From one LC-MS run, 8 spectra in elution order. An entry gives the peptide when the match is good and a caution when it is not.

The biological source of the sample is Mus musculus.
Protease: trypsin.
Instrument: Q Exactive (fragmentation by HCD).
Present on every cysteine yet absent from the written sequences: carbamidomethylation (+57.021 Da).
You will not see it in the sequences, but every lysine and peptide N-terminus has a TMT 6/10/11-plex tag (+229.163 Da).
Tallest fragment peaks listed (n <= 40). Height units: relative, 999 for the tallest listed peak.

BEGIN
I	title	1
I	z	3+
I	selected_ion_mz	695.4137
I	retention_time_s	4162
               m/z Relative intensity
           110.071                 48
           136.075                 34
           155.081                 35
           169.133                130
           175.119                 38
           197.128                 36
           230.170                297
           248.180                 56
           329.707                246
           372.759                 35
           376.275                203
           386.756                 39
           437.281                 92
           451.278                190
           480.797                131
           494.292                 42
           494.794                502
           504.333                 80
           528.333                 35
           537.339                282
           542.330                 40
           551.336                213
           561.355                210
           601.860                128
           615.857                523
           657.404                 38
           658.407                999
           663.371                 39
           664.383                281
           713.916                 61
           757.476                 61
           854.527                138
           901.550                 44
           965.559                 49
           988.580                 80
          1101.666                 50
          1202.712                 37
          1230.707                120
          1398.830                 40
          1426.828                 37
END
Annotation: 376.28 [y1] | 504.33 [y2] | 561.36 [y3] | 658.41 [y4] | 329.71 [y4^2+] | 757.48 [y5] | 854.53 [y6] | 386.76 [b3^2+] | 901.55 [b4] | 451.28 [b4^2+] | 988.58 [b5] | 494.79 [b5^2+] | 1101.67 [b6] | 551.34 [b6^2+] | 1230.71 [b7] | 615.86 [b7^2+] | 664.38 [b8^2+] | 1426.83 [b9] | 713.92 [b9^2+] | 965.56 [y7-H2O] | 542.33 [b6-H2O^2+] | 1202.71 [a7] | 1398.83 [a9] | 155.08 [internal PG] | 169.13 [internal PV-CO] | 197.13 [internal PV] | 230.17 [tag ion]
Leading candidate: KGQESIEPVPGQK
Assignment confidence: 0.99
PTMs: only the fixed ones; Cleavages seen: 10 of 12; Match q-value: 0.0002

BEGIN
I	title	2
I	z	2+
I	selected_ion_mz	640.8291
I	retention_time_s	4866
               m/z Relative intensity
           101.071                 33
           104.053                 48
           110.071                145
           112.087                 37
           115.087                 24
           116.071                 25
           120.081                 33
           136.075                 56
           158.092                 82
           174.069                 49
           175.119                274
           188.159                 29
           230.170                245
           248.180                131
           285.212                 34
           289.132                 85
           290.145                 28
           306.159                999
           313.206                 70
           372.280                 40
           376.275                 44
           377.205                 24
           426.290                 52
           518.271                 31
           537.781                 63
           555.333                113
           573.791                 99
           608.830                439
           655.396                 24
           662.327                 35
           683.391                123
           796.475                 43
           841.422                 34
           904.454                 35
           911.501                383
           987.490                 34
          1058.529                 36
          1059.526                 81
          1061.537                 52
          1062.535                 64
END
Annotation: 175.12 [y1] | 306.16 [y2] | 662.33 [y5] | 904.45 [y7] | 377.21 [b1] | 158.09 [y1-NH3] | 289.13 [y2-NH3] | 426.29 [b2-CH4SO] | 555.33 [b3-CH4SO] | 683.39 [b4-CH4SO] | 796.48 [b5-CH4SO] | 911.50 [b6-CH4SO] | 608.83 [prec-CH4SO^2+] | 101.07 [Q immonium] | 104.05 [M immonium] | 112.09 [R-NH3 immonium] | 230.17 [tag ion]
Leading candidate: M[Oxidation]LEQLDMR
Assignment confidence: 0.99
PTMs: oxidation on M1; Cleavages seen: 4 of 7; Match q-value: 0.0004

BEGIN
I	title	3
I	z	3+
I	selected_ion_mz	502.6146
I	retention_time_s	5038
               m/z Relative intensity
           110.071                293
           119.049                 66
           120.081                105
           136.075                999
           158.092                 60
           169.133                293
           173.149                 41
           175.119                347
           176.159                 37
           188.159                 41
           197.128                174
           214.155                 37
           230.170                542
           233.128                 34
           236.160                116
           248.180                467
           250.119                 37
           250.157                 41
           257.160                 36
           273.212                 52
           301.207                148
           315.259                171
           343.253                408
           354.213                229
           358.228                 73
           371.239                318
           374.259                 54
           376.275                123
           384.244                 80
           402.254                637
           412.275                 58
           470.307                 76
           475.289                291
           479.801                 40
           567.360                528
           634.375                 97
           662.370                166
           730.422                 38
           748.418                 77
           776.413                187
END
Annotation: 175.12 [y1] | 371.24 [y3] | 470.31 [y4] | 567.36 [y5] | 730.42 [y6] | 301.21 [b1] | 402.25 [b2] | 662.37 [b4] | 776.41 [b5] | 158.09 [y1-NH3] | 257.16 [y2-NH3] | 354.21 [y3-NH3] | 384.24 [b2-H2O] | 273.21 [a1] | 374.26 [a2] | 634.38 [a4] | 748.42 [a5] | 169.13 [internal PV-CO] | 197.13 [internal PV] | 136.08 [Y immonium] | 230.17 [tag ion]
Leading candidate: ATPYNYPVPVR
Assignment confidence: 0.99
PTMs: only the fixed ones; Cleavages seen: 8 of 10; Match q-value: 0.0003

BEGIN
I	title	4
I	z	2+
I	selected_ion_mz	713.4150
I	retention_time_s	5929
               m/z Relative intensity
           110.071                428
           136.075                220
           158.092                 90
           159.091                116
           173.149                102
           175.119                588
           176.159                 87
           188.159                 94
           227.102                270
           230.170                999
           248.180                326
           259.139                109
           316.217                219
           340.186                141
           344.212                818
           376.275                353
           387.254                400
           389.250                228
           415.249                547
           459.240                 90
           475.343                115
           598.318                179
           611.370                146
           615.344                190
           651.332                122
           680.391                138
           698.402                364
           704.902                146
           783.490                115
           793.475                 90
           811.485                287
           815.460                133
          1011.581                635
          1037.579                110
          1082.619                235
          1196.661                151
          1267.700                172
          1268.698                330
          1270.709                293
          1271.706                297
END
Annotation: 175.12 [y1] | 389.25 [y3] | 615.34 [y5] | 815.46 [y7] | 1011.58 [y9] | 1082.62 [y10] | 344.21 [b1] | 415.25 [b2] | 611.37 [b4] | 698.40 [b5] | 811.49 [b6] | 1037.58 [b8] | 158.09 [y1-NH3] | 259.14 [y2-NH3] | 598.32 [y5-NH3] | 680.39 [b5-H2O] | 793.48 [b6-H2O] | 316.22 [a1] | 387.25 [a2] | 783.49 [a6] | 704.90 [prec-NH3^2+] | 227.10 [internal PE] | 340.19 [internal LPE] | 230.17 [tag ion]
Leading candidate: NAPVSLPELTR
Assignment confidence: 0.99
PTMs: only the fixed ones; Cleavages seen: 7 of 10; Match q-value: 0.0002

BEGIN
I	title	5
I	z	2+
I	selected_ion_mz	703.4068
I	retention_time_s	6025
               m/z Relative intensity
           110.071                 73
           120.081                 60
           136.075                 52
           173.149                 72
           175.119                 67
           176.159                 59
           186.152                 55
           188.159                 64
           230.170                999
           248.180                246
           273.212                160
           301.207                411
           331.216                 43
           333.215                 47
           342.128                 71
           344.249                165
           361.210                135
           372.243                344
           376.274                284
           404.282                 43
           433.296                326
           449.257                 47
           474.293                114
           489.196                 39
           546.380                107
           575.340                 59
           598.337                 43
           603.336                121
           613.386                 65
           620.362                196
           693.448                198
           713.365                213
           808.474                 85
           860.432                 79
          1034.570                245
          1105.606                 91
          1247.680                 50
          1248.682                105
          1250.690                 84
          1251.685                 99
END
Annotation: 376.27 [y1] | 433.30 [y2] | 546.38 [y3] | 693.45 [y4] | 808.47 [y5] | 1034.57 [y7] | 1105.61 [y8] | 301.21 [b1] | 372.24 [b2] | 598.34 [b4] | 713.37 [b5] | 860.43 [b6] | 273.21 [a1] | 344.25 [a2] | 342.13 [internal PED] | 489.20 [internal PEDF] | 120.08 [F immonium] | 230.17 [tag ion]
Leading candidate: AAPEDFLGK
Assignment confidence: 0.99
PTMs: only the fixed ones; Cleavages seen: 7 of 8; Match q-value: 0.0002

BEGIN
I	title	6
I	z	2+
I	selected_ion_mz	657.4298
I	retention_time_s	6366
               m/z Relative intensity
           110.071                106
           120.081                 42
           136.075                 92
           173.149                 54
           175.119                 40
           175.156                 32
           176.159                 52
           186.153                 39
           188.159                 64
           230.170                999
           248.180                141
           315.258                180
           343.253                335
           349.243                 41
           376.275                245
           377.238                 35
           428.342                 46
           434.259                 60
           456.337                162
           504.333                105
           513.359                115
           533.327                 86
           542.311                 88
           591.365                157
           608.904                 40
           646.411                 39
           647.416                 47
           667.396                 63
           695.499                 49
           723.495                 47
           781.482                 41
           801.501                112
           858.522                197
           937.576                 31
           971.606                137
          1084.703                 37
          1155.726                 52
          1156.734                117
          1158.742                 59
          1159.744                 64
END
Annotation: 376.28 [y1] | 504.33 [y2] | 591.37 [y3] | 801.50 [y5] | 858.52 [y6] | 971.61 [y7] | 343.25 [b1] | 456.34 [b2] | 513.36 [b3] | 723.50 [b5] | 315.26 [a1] | 428.34 [a2] | 695.50 [a5] | 230.17 [tag ion]
Leading candidate: LLGPISQK
Assignment confidence: 0.99
PTMs: only the fixed ones; Cleavages seen: 6 of 7; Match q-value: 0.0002

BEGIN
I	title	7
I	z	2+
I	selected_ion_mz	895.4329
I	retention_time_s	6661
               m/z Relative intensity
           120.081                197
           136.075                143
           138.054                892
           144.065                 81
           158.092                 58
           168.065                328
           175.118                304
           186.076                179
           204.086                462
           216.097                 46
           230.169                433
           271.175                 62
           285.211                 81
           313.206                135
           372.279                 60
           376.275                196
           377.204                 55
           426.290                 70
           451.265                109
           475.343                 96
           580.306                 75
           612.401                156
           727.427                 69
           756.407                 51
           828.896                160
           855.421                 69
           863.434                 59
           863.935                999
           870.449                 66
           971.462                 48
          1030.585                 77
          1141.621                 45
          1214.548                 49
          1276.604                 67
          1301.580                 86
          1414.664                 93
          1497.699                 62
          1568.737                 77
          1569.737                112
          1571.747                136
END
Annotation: 175.12 [y1] | 451.27 [y3] | 580.31 [y4] | 377.20 [b1] | 158.09 [y1-NH3] | 271.18 [y2-NH3] | 426.29 [b2-CH4SO] | 756.41 [b5-CH4SO] | 870.45 [b6-CH4SO] | 863.43 [prec-CH4SO^2+] | 120.08 [F immonium] | 136.08 [Y immonium] | 230.17 [tag ion]
Leading candidate: M[Oxidation]LSNENFEEYLR
Assignment confidence: 0.90
PTMs: oxidation on M1; Cleavages seen: 4 of 11; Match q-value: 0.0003

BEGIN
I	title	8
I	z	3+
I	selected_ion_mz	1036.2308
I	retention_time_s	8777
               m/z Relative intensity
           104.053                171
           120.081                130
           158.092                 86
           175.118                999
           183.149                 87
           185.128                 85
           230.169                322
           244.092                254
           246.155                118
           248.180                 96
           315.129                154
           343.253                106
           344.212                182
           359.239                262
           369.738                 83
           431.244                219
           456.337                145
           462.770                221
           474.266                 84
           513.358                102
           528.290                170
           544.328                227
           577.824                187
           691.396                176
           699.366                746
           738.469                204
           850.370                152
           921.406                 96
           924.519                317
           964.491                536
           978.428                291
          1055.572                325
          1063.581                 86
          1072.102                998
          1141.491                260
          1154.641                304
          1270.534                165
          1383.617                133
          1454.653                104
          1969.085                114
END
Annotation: 175.12 [y1] | 1072.10 [y19^2+] | 344.21 [b1] | 431.24 [b2] | 544.33 [b3] | 691.40 [b4] | 964.49 [b7] | 158.09 [y1-NH3] | 1063.58 [y19-NH3^2+] | 120.08 [F immonium] | 230.17 [tag ion]
Leading candidate: NSLFTGDPLGTGQFSFQRPLLVLVDR
Assignment confidence: 0.60
Competing matches: another sequence or form (prob. 0.40)